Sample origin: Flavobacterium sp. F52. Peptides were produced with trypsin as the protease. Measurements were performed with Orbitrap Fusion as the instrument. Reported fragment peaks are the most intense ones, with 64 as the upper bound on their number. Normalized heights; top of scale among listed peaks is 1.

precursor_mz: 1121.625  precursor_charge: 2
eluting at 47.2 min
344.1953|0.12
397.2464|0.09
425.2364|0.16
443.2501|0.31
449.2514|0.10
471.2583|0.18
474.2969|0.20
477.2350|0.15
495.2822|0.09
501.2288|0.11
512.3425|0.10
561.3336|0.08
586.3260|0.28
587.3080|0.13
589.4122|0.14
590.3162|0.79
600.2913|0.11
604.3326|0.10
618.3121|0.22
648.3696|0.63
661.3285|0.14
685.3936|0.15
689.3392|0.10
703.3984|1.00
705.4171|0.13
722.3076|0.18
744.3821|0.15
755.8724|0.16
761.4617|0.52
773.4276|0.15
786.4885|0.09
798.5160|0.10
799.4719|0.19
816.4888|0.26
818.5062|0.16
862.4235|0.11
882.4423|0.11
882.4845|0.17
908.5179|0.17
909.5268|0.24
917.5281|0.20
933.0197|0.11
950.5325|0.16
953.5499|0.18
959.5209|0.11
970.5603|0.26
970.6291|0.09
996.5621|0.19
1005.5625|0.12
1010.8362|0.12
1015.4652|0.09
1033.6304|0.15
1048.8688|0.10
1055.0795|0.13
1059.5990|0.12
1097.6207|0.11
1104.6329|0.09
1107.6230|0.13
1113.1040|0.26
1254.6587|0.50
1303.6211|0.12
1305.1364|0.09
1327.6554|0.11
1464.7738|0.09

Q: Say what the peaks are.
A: 425.2364 is b4-H2O, 443.2501 is b4, 474.2969 is y4, 477.2350 is ETVF internal, 561.3336 is y5, 590.3162 is b5, 648.3696 is y6, 685.3936 is b6-H2O, 703.3984 is b6, 761.4617 is y7, 816.4888 is b7, 908.5179 is y8, 917.5281 is b8, 970.5603 is b9-H2O, 1059.5990 is b10, 1113.1040 is precursor-NH3++, 1254.6587 is y12

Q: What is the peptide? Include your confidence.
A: IETVFLLTAASTSFISSSIVR (90%)

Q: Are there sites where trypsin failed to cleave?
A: No, none.

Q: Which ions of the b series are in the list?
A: b4, b5, b6, b7, b8 and b10.

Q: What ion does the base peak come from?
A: The m/z 703.3984 peak is b6, meaning the first 6 residues (IETVFL), charge 1+.

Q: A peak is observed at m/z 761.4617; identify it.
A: The peak at m/z 761.4617 is y7: the last 7 residues (ISSSIVR), charge 1+.